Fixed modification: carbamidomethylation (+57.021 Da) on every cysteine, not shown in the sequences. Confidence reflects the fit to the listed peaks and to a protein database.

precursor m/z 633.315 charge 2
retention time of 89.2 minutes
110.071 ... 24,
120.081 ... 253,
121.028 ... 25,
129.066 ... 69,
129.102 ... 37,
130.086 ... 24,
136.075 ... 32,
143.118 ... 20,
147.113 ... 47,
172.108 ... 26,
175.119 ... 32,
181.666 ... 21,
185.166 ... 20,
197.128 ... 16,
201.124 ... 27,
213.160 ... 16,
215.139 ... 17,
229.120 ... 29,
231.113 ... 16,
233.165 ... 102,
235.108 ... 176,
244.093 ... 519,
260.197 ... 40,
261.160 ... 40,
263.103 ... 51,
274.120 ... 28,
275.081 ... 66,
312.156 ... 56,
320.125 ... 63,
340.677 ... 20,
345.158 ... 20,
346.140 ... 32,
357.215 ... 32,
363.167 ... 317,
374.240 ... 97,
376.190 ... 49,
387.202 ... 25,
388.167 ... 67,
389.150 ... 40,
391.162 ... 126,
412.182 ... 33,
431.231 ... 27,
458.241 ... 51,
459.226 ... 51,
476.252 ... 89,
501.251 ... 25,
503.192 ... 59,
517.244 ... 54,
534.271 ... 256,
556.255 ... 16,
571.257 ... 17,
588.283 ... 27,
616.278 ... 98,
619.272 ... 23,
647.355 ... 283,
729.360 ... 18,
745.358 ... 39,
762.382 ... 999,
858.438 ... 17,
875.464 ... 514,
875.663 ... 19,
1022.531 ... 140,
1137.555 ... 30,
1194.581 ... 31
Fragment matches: 147.113: y1, 260.197: y2, 374.240: y3, 534.271: y4, 647.355: y5, 762.382: y6, 875.464: y7, 1022.531: y8, 1137.555: y9, 1194.581: y10, 129.066: b2, 244.093: b3, 391.162: b4, 619.272: b6, 129.102: y1-H2O, 130.086: y1-NH3, 357.215: y3-NH3, 517.244: y4-NH3, 745.358: y6-NH3, 858.438: y7-NH3, 363.167: a4, 201.124: int(ID-CO), 229.120: int(ID), 233.165: int(FI-CO), 235.108: int(DF-CO), 261.160: int(FI), 263.103: int(DF), 274.120: int(IC), 275.081: int(CN), 320.125: int(GDF), 388.167: int(ICN), 389.150: int(DIC), 501.251: int(ICNL), 503.192: int(DICN), 120.081: immonium F
First choice: AGDFIDICNLK
How sure: very high
PTMs: only the fixed ones
Chemical formula: C55H88N14O18S
Intensity explained: 84%
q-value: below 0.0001
Protein: 2'-acyl-2-O-sulfo-trehalose (hydroxy)phthioceranyltransferase PapA1 (papA1, P9WIK9)
Protein positions: 491-501
Taxon: Mycobacterium tuberculosis
Neutral mass: 1264.615 Da

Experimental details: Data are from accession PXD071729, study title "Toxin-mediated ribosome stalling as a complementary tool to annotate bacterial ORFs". The biological material was derived from Mycobacterium tuberculosis H37Rv. Proteolysis was carried out with trypsin. Note that the instrument was Orbitrap Eclipse.